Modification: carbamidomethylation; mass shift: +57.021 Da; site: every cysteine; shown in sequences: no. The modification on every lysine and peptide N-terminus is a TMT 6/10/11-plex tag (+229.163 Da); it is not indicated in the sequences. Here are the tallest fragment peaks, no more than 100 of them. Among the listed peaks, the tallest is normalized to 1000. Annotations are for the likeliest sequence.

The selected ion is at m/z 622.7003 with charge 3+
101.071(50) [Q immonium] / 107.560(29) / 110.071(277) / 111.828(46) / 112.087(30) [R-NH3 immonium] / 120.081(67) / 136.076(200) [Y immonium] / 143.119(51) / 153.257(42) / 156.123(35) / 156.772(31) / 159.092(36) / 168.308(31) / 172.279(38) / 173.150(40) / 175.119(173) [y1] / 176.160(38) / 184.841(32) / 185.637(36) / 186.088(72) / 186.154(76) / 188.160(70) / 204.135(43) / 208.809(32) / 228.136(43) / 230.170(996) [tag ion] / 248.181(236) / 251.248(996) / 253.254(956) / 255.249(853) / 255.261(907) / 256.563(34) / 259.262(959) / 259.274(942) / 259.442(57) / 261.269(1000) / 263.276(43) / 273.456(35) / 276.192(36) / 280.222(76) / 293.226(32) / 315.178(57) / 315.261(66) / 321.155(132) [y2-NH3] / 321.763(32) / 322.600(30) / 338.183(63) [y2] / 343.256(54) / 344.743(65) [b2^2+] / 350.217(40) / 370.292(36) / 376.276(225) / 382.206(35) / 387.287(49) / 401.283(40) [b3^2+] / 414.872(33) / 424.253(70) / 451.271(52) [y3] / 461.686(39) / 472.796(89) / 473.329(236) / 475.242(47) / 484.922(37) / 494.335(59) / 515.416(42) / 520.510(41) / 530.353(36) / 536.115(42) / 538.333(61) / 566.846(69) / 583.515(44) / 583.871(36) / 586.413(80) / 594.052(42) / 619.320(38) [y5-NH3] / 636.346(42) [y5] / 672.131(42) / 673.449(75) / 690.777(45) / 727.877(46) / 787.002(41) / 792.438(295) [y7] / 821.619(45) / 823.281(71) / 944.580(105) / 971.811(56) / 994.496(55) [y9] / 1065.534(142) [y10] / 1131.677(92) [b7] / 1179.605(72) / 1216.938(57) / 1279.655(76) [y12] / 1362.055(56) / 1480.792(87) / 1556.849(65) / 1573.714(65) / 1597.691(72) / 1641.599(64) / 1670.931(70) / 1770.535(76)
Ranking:
- KTIASDGVQGLYR [good, 90%]
Mods: only the fixed ones
Formula: C77[13C]8H142N20[15N]2O24
Theoretical neutral mass: 1865.0776 Da
Explained intensity: 18%
Bonds covered: 10 of 12
Source protein: ADP/ATP translocase (MGAL_10B012675, A0A8B6GV47)
Taxon: Mytilus galloprovincialis
Measured neutral mass: 1865.079 Da
Order not shown by the fragments: S5-D6, Q9-G10

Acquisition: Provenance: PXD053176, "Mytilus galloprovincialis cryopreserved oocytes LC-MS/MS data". Sample from Mytilus galloprovincialis. Recorded for this sample: material: oocytes; multiplexed conditions: seawater control, DMSO 1.5 M, ethylene glycol 1.5 M, each cryoprotectant with flash freezing or monitored slow freezing; fraction: 6. The digest was prepared with trypsin. Instrument used: LTQ Orbitrap Elite.